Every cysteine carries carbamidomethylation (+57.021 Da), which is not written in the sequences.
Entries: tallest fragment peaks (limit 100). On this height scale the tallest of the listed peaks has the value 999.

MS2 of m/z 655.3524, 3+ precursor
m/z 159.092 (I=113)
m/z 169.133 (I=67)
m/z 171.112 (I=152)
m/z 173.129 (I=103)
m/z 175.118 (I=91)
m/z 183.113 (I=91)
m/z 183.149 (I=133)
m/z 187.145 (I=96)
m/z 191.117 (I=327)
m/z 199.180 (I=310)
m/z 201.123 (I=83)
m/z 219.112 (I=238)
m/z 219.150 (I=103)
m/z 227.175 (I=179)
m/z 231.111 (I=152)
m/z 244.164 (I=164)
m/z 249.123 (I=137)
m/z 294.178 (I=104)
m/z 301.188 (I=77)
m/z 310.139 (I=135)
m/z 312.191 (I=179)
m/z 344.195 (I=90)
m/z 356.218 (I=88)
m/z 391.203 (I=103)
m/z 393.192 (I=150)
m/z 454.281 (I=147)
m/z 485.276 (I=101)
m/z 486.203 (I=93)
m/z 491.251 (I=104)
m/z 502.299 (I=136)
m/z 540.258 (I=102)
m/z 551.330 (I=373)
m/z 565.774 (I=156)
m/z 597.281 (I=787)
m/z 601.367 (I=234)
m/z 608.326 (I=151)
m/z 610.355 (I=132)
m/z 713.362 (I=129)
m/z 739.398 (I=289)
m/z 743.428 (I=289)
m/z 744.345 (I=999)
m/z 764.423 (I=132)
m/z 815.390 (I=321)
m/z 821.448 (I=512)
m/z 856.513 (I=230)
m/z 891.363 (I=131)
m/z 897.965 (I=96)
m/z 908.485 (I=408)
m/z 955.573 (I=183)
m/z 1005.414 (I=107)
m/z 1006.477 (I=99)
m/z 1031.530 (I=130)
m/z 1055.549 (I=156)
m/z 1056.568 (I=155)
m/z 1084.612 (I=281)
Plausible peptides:
1. AVPLTLGQEFSGYVQQVK (fairly confident)
Modified residues: none
Chemical formula: C90H142N22O27
Monoisotopic mass: 1963.0415 Da
Share of listed intensity explained: 19%
Source protein: Fumarate hydratase, mitochondrial (FH, P07954)
Residues: 239-256
Species: Homo sapiens
Termini: one end was not made by the enzyme
Residues whose order the peaks leave open: A1-V2, P3-E9, Q15-K18
Labelled peaks: [(171.11, "b2"), (301.19, "y5++"), (485.28, "y4-NH3"), (502.30, "y4"), (601.37, "y5"), (764.42, "y6"), (821.45, "y7"), (908.49, "y8"), (1055.55, "y9"), (1056.57, "b10")]

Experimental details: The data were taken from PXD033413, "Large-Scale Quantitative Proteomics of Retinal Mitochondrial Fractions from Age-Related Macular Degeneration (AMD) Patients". Species sampled: Homo sapiens. Sample details: material: retinal pigment epithelium, organelle-enriched fraction; clinical group: no AMD (Minnesota Grading System stage 1). The digesting enzyme was trypsin. Mass spectrometer used: Orbitrap Fusion Lumos.